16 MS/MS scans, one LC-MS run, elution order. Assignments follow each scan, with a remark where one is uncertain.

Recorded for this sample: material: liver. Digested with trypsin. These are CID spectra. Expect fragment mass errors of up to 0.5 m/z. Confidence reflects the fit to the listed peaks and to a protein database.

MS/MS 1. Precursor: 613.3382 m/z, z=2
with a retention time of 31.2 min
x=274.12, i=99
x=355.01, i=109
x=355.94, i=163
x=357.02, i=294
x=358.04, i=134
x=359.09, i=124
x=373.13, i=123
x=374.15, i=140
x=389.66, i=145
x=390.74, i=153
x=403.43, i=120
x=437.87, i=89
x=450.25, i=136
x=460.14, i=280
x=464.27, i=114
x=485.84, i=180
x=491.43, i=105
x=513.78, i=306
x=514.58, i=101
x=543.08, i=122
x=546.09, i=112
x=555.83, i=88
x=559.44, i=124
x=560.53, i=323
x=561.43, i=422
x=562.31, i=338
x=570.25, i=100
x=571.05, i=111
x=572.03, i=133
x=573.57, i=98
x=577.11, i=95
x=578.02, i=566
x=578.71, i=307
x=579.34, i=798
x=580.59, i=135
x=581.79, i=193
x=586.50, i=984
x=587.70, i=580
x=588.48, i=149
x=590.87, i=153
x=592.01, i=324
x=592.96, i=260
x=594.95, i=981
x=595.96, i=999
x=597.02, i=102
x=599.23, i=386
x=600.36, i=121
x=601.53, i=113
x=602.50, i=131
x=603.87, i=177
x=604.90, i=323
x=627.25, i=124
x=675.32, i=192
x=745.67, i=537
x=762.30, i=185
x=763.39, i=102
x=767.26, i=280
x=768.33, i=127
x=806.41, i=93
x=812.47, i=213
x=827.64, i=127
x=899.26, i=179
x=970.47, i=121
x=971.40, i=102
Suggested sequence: [Carbamidomethyl]-VVAHYPVEVR (prob. 35%)
Assigned peaks: 274.12 y2+, 450.25 y7++, 464.27 b4+, 485.84 y8++, 599.23 y5+, 600.36 y5+ M+1, 627.25 b5+, 762.30 y6+, 763.39 y6+ M+1, 899.26 y7+, 970.47 y8+

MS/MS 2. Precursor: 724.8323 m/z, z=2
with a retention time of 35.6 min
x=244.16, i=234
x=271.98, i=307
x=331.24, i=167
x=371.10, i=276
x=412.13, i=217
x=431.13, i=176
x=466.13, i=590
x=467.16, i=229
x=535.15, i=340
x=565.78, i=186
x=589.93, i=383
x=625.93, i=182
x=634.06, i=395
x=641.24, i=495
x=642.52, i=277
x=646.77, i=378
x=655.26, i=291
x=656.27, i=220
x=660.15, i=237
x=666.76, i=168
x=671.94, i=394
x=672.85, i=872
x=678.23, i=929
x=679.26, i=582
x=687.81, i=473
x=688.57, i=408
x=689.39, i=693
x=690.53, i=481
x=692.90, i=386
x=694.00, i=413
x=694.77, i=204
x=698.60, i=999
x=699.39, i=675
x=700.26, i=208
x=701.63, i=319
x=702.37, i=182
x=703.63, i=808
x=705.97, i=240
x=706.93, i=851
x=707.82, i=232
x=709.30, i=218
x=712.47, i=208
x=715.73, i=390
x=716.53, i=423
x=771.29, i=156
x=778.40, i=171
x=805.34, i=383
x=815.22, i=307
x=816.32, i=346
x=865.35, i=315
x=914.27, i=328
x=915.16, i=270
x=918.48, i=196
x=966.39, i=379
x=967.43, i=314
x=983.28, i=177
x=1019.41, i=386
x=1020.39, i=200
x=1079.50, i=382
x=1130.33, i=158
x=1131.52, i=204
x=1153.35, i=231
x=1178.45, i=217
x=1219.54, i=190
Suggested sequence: [Carbamidomethyl]-NFTDVHPDYGAR (prob. 35%)
Assigned peaks: 466.13 y4+, 467.16 y4+ M+1, 535.15 b4+, 565.78 y10++, 634.06 b5+, 660.15 y6-H2O+, 678.23 y6+, 715.73 prec-H2O++, 771.29 b6+, 815.22 y7+, 914.27 y8+, 983.28 b8+, 1130.33 y10+

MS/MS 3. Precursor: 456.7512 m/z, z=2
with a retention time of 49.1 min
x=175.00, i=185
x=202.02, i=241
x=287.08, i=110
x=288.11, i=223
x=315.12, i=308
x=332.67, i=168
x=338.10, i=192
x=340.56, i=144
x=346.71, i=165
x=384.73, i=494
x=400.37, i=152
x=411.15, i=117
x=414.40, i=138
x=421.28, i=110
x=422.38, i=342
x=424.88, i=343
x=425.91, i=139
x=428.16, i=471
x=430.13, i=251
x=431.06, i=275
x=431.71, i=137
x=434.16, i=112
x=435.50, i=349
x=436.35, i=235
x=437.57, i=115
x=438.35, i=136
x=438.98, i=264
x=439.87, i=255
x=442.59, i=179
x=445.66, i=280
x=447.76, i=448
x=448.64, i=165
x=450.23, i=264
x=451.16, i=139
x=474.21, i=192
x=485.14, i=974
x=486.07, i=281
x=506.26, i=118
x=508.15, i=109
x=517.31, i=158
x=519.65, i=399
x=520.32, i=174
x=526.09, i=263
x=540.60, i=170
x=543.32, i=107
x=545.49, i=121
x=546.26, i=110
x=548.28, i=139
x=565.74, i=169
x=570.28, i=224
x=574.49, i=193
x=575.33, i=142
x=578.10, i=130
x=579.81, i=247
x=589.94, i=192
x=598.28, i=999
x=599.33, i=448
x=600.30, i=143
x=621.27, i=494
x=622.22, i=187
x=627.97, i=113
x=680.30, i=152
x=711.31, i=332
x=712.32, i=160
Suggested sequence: [Carbamidomethyl]-SGLIFYR (prob. 85%)
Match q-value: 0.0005
Order taken from the database: none
Assigned peaks: 175.00 y1+, 202.02 b2+, 287.08 a3+, 315.12 b3+, 338.10 y2+, 384.73 y6++, 428.16 b4+, 447.76 prec-H2O++, 485.14 y3+, 486.07 y3+ M+1, 598.28 y4+, 599.33 y4+ M+1, 711.31 y5+, 712.32 y5+ M+1

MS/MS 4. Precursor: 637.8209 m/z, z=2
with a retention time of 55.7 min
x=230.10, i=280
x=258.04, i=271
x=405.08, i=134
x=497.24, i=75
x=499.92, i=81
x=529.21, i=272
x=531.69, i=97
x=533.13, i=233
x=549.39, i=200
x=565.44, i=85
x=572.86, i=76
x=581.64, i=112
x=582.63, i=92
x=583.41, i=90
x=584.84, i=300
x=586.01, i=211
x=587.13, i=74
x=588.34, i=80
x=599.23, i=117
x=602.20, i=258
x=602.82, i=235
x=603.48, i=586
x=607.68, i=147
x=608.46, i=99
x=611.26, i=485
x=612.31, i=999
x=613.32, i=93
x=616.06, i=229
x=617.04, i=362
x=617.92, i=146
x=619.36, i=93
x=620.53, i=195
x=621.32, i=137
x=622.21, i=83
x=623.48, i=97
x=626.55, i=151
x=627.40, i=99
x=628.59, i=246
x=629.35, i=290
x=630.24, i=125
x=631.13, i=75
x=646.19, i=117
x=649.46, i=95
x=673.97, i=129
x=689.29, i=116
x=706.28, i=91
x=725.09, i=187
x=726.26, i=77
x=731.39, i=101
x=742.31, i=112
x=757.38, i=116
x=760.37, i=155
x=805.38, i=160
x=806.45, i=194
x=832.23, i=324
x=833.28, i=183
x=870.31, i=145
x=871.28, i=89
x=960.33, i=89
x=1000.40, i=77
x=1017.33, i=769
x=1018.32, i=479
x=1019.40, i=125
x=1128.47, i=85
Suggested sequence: [Carbamidomethyl]-SLGQWLQEEK (prob. 70%)
Assigned peaks: 230.10 a2+, 258.04 b2+, 405.08 y3+, 533.13 y4+, 611.26 b5-H2O+, 628.59 prec-H2O++, 646.19 y5+, 742.31 b6+, 832.23 y6+, 833.28 y6+ M+1, 870.31 b7+, 871.28 b7+ M+1, 960.33 y7+, 1000.40 y8-NH3+, 1017.33 y8+, 1018.32 y8+ M+1, 1128.47 b9+

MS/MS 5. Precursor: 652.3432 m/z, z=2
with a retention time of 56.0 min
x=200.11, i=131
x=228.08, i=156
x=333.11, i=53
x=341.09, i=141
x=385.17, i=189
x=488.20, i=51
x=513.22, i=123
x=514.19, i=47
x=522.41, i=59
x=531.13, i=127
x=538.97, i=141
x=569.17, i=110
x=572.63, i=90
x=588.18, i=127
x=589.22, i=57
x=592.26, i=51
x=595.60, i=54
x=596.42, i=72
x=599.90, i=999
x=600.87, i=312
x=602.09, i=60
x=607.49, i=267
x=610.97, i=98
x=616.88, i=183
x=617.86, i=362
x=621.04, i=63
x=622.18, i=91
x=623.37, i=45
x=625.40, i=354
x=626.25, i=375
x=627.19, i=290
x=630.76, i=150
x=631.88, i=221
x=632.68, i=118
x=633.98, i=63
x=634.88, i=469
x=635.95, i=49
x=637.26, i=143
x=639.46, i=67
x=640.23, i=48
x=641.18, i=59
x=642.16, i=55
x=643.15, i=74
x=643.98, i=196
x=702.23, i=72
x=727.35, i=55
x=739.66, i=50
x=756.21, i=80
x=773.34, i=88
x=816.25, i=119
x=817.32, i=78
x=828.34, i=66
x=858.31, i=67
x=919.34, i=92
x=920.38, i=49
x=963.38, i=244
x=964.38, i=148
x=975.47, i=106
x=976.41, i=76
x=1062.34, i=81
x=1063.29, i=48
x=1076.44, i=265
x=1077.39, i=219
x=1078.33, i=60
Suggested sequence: [Carbamidomethyl]-GIIFNNGPTWK (prob. 70%)
Assigned peaks: 200.11 a2+, 228.08 b2+, 333.11 y2+, 341.09 b3+, 488.20 b4+, 513.22 y4-H2O+, 531.13 y4+, 538.97 y9++, 588.18 y5+, 589.22 y5+ M+1, 702.23 y6+, 756.21 b7-NH3+, 773.34 b7+, 816.25 y7+, 817.32 y7+ M+1, 963.38 y8+, 964.38 y8+ M+1, 1076.44 y9+, 1077.39 y9+ M+1

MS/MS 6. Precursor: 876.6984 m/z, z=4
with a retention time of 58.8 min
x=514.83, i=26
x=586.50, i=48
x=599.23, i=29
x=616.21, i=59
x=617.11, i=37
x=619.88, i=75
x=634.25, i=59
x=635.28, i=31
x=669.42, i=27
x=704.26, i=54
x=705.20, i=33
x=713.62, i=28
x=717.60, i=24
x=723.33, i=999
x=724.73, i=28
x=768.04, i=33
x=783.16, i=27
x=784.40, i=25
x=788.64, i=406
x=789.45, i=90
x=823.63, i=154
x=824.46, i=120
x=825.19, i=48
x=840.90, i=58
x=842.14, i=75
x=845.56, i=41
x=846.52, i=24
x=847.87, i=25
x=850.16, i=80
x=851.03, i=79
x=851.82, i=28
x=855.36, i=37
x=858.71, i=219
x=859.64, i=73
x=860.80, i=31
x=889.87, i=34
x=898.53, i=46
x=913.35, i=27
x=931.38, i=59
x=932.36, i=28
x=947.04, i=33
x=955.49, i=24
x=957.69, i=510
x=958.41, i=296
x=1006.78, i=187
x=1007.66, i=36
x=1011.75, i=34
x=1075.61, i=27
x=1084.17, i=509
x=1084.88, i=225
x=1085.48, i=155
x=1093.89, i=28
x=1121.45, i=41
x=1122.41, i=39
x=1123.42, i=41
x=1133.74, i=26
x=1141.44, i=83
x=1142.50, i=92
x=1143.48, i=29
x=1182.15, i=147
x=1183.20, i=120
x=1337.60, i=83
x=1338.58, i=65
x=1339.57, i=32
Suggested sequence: VTGTQFPEAPLPVPC[Carbamidomethyl]NPNDVSH[Carbamidomethyl]GYVTVKPGIR (prob. 25%) or VTGTQFPEAPLPVPC[Carbamidomethyl]NPND[Carbamidomethyl]VSHGYVTVKPGIR (prob. 10%)
Assigned peaks (first sequence): 616.21 b6-H2O+, 634.25 b6+, 635.28 b6+ M+1, 669.42 y6+, 723.33 y19+++, 788.64 y21+++, 858.71 y23+++, 898.53 y16++, 913.35 b9-H2O+, 931.38 b9+, 932.36 b9+ M+1, 955.49 y17++, 957.69 y26+++, 1006.78 y27+++, 1084.17 y19++, 1133.74 y20++, 1141.44 b11+, 1182.15 y21++, 1337.60 b13+, 1338.58 b13+ M+1

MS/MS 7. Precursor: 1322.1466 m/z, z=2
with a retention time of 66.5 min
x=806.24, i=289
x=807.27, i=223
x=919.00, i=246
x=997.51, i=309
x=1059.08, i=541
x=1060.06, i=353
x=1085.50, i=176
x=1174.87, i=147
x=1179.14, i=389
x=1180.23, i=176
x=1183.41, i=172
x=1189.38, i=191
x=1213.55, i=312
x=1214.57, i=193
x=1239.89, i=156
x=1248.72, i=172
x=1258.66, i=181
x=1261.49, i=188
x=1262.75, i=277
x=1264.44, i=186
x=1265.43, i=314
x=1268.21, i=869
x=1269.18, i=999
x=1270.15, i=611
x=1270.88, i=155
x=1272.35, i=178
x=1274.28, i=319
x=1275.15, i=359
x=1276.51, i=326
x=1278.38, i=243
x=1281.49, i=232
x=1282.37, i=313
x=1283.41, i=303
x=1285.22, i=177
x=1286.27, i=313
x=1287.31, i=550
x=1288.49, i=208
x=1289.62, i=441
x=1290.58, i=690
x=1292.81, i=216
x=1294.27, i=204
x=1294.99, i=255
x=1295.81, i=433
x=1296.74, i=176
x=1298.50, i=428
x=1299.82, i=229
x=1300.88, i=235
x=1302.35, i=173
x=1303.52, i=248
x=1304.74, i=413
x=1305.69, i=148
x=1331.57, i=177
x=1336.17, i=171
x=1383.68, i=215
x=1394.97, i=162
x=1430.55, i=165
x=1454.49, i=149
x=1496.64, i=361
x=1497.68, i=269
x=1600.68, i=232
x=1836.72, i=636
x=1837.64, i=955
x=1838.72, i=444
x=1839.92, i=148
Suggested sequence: WVC[Carbamidomethyl]TSGDPQDLAVTDHLATSVLEK picked at isotope +1 (prob. 80%)
Assigned peaks: 806.24 b7+, 919.00 y17++, 997.51 y9+, 1179.14 y22++, 1213.55 y11+, 1214.57 y11+ M+1, 1248.72 b23++, 1383.68 y13+, 1496.64 y14+, 1497.68 y14+ M+1, 1836.72 y17+

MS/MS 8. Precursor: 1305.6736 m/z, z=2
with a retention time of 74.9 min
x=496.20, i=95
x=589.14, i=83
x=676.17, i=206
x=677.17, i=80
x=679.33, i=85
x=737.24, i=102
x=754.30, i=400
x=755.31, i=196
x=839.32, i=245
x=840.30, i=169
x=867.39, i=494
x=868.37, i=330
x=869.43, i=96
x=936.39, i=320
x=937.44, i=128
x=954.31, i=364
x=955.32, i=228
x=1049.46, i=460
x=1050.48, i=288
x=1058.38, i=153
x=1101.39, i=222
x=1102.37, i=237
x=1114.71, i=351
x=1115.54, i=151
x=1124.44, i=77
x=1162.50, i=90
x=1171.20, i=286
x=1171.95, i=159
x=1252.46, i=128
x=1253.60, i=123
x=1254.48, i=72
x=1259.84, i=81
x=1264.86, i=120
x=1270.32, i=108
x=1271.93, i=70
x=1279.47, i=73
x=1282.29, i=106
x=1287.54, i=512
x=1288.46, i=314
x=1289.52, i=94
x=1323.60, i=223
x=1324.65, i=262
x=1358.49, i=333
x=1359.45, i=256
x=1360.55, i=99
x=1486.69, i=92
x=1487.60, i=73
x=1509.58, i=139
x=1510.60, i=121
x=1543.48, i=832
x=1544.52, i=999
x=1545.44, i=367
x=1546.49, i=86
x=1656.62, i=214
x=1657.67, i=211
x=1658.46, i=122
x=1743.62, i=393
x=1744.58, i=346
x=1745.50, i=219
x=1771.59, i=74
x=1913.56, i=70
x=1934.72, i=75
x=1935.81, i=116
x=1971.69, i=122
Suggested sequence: [Carbamidomethyl]-VLILGSGGLSIGQAGEFDYSGSQAVK (prob. 70%)
Assigned peaks: 496.20 b4+, 589.14 y6+, 676.17 y7+, 677.17 y7+ M+1, 679.33 b7-H2O+, 754.30 b8+, 755.31 b8+ M+1, 839.32 y8+, 840.30 y8+ M+1, 867.39 b9+, 868.37 b9+ M+1, 936.39 b10-H2O+, 937.44 b10-H2O+ M+1, 954.31 y9+, 955.32 y9+ M+1, 1049.46 b11-H2O+, 1050.48 b11-H2O+ M+1, 1058.38 y22++, 1101.39 y10+, 1114.71 y23++, 1124.44 b12+, 1171.20 y24++, 1252.46 b13+, 1253.60 b13+ M+1, 1287.54 y12+, 1288.46 y12+ M+1, 1323.60 b14+, 1358.49 y13+, 1359.45 y13+ M+1, 1486.69 y14+, 1487.60 y14+ M+1, 1509.58 b16+, 1510.60 b16+ M+1, 1543.48 y15+, 1544.52 y15+ M+1, 1656.62 y16+, 1657.67 y16+ M+1, 1743.62 y17+, 1744.58 y17+ M+1, 1934.72 b19+

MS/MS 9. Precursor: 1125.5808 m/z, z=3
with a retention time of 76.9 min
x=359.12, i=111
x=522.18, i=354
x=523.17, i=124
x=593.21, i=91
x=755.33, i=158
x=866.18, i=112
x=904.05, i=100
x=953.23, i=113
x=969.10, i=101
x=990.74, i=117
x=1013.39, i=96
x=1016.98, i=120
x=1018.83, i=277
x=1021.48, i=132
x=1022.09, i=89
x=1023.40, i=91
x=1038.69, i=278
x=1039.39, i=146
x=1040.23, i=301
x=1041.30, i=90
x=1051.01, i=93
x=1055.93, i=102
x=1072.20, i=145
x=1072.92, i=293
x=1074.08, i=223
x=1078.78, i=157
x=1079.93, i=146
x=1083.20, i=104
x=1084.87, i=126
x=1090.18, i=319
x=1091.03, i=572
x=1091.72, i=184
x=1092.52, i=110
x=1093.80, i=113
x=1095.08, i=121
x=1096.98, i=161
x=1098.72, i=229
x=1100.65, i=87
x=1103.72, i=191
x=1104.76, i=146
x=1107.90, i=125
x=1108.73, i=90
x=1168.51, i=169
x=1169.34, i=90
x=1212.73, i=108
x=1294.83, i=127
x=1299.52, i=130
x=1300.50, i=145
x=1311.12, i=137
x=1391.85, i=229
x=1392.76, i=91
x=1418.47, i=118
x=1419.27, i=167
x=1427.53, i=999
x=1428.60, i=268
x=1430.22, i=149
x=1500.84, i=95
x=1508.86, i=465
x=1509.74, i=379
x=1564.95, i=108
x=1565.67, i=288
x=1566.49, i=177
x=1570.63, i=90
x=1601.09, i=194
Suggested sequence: [Carbamidomethyl]-AALSAGKVPPETIDSVIVGNVMQSSSDAAYLAR (prob. 30%)
Assigned peaks: 359.12 y3+, 522.18 y4+, 523.17 y4+ M+1, 593.21 y5+, 755.33 b8+, 953.23 y9+, 1023.40 y10-NH3+, 1038.69 b21++, 1040.23 y10+, 1041.30 y10+ M+1, 1095.08 b22-H2O++, 1098.72 y21++, 1168.51 y11+, 1169.34 y11+ M+1, 1299.52 y12+, 1311.12 y25++, 1391.85 b28++, 1427.53 b29++, 1508.86 b30++, 1565.67 b31++

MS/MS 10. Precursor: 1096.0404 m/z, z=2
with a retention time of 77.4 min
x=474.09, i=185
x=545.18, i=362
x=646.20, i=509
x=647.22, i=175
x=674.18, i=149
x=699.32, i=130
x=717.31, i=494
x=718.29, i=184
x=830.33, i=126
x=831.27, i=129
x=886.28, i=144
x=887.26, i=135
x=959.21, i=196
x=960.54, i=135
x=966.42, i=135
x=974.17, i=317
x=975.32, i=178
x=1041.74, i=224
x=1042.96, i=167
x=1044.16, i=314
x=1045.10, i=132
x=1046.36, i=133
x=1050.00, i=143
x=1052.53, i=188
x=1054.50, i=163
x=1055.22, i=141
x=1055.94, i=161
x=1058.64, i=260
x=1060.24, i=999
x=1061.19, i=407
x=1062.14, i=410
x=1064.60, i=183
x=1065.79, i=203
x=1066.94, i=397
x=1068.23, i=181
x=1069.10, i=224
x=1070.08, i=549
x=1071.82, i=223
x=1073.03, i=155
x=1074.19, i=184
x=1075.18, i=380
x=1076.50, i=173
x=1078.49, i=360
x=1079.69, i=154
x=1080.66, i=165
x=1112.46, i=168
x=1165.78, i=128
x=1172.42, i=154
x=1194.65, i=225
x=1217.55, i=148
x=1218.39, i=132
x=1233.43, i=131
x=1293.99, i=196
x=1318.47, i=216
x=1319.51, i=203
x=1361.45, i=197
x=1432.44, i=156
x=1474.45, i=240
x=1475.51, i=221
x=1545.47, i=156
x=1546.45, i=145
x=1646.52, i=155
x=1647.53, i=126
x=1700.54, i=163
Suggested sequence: [Carbamidomethyl]-GSASSALELTEEELATAEAVR (prob. 40%)
Assigned peaks: 474.09 y4+, 545.18 y5+, 646.20 y6+, 647.22 y6+ M+1, 699.32 y7-H2O+, 717.31 y7+, 718.29 y7+ M+1, 830.33 y8+, 1217.55 y11+, 1218.39 y11+ M+1, 1318.47 y12+, 1319.51 y12+ M+1, 1361.45 b13+, 1474.45 b14+, 1475.51 b14+ M+1, 1545.47 b15+, 1546.45 b15+ M+1, 1646.52 b16+, 1647.53 b16+ M+1

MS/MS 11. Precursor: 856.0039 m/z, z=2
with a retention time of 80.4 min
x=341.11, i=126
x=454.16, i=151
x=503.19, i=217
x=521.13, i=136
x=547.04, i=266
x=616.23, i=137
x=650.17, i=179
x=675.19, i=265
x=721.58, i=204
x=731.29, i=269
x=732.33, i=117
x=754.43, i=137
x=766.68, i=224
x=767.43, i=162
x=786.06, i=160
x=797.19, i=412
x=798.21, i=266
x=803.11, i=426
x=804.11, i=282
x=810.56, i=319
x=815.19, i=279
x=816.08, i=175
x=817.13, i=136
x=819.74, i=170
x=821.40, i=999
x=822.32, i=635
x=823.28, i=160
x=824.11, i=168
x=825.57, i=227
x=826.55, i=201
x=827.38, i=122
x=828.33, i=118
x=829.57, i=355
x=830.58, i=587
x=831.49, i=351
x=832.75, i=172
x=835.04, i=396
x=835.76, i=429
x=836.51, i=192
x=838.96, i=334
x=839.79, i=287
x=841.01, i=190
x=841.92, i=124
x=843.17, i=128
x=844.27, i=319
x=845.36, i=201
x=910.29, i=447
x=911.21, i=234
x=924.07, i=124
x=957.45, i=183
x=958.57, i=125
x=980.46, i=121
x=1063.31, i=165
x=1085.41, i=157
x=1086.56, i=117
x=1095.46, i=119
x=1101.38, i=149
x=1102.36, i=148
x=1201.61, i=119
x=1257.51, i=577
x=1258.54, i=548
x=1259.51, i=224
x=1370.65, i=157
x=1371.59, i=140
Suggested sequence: unknown

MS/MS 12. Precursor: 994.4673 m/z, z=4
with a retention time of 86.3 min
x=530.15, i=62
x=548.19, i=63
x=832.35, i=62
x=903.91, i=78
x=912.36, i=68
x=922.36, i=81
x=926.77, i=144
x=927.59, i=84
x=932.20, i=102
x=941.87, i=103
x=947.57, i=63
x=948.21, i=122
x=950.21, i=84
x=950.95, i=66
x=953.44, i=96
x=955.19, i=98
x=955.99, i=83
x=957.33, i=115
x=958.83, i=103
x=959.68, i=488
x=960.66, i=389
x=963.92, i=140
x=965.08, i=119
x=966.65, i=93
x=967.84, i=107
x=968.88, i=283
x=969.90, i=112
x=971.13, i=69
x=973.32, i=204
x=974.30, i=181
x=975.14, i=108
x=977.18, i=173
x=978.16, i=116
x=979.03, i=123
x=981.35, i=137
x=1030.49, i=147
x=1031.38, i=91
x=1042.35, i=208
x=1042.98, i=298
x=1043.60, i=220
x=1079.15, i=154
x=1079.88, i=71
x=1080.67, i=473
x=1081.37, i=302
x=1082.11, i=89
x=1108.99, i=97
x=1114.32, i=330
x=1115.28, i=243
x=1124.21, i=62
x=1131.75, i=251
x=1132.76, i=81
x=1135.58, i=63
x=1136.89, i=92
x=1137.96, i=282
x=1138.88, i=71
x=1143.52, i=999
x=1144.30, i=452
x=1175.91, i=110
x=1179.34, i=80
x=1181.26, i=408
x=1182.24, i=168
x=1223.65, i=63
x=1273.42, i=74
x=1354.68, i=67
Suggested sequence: ASLYLSTNN[Deamidated]GNMYTSSLYGC[Carbamidomethyl]LASLLSHHSAQELAGSR (prob. 45%) or ASLYLSTN[Deamidated]NGNMYTSSLYGC[Carbamidomethyl]LASLLSHHSAQELAGSR (prob. 10%) or ASLYLSTNNGN[Deamidated]MYTSSLYGC[Carbamidomethyl]LASLLSHHSAQELAGSR (prob. 5%)
Assigned peaks (first sequence): 548.19 b5+, 968.88 y18++, 1079.15 y20++, 1080.67 y30+++, 1114.32 y31+++, 1135.58 y21++, 1143.52 y32+++, 1179.34 y22++, 1181.26 y33+++, 1273.42 y24++, 1354.68 y25++

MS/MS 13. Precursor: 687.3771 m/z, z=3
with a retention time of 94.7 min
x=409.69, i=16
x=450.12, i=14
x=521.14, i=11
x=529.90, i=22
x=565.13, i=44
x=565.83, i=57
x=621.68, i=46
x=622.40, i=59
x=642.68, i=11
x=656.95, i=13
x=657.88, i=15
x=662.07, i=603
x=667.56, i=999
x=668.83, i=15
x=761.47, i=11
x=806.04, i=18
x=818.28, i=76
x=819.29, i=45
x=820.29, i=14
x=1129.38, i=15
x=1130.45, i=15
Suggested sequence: not identified

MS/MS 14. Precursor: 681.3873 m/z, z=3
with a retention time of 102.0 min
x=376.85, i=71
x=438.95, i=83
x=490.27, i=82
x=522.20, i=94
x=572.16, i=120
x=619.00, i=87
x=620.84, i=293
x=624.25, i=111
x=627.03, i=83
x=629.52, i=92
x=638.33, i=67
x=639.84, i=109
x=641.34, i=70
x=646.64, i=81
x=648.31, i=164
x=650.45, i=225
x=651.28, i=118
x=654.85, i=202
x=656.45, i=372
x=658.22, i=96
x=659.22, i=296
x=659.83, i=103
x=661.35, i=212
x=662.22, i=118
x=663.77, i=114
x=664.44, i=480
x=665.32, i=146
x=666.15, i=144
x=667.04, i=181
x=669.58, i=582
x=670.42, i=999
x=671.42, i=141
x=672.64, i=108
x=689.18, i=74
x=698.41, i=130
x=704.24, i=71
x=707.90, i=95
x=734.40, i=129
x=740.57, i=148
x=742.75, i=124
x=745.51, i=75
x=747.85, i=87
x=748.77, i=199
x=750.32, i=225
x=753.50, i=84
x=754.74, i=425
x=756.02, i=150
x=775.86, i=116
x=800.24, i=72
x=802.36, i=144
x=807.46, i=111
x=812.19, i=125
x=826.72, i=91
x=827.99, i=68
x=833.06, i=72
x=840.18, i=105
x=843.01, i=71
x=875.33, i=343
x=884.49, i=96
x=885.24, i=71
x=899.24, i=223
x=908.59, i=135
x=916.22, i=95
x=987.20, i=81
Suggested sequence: [Carbamidomethyl]-AVSSGILSALGNLLAQTIEK (prob. 35%)
Assigned peaks: 490.27 y4+, 572.16 b6+, 620.84 b13++, 670.42 y13-H2O++, 802.36 y7+, 875.33 b18-H2O++

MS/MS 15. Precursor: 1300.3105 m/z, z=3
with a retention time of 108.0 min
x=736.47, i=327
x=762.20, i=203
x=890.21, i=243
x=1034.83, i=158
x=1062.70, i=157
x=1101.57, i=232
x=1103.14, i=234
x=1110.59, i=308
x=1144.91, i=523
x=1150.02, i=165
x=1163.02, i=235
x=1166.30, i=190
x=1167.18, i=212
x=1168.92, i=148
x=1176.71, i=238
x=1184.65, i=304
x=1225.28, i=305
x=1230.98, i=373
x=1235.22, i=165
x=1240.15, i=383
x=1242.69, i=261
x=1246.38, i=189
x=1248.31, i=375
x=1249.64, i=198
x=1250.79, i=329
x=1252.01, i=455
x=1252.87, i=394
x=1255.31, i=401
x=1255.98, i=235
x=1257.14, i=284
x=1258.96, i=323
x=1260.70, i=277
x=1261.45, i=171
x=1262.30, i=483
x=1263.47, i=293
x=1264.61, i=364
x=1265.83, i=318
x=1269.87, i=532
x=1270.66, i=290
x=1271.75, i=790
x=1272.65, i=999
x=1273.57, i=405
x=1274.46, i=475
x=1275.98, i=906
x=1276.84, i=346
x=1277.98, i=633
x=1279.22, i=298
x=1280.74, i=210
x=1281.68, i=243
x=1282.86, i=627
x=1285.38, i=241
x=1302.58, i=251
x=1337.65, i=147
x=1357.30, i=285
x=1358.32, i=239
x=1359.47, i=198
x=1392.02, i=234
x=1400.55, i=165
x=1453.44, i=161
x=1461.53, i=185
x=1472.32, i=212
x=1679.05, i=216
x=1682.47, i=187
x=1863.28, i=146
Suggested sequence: [Carbamidomethyl]-HLC[Carbamidomethyl]DAFTAQAGQPINPNTMLNNAVC[Carbamidomethyl]NVIASLIFAR (prob. 40%)
Assigned peaks: 890.21 b16++, 1101.57 b9+, 1110.59 b20-H2O++, 1176.71 b21++, 1271.75 y23++, 1863.28 b34++

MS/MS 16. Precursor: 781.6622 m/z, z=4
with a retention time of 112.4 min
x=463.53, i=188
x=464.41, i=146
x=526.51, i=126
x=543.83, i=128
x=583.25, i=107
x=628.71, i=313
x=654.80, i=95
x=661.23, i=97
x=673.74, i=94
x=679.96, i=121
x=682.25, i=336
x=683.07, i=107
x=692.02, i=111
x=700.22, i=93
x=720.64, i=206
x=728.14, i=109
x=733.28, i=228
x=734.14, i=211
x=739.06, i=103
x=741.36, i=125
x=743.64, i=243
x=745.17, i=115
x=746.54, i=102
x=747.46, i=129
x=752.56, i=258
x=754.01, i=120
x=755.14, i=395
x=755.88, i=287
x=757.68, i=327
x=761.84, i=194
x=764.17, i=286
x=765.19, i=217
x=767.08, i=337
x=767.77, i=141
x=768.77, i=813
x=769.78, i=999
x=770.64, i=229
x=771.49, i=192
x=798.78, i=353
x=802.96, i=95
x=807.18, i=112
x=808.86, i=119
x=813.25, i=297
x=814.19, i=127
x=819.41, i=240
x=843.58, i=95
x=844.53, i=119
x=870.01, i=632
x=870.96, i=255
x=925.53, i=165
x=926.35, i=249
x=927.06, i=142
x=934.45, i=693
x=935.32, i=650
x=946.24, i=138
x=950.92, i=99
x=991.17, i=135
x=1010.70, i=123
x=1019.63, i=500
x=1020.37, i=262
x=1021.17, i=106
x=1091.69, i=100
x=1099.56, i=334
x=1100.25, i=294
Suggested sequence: [Carbamidomethyl]-SQLQSVLLC[Carbamidomethyl]GIETQAC[Carbamidomethyl]ILNTALDLLHR (prob. 35%)
Assigned peaks: 583.25 b5-H2O+ or y10++, 700.22 b6+, 755.14 y13++, 819.41 y14++ or y7-H2O+, 843.58 b15++, 870.01 y15++, 934.45 y16++, 991.17 y17++, 1019.63 y18++, 1099.56 y19++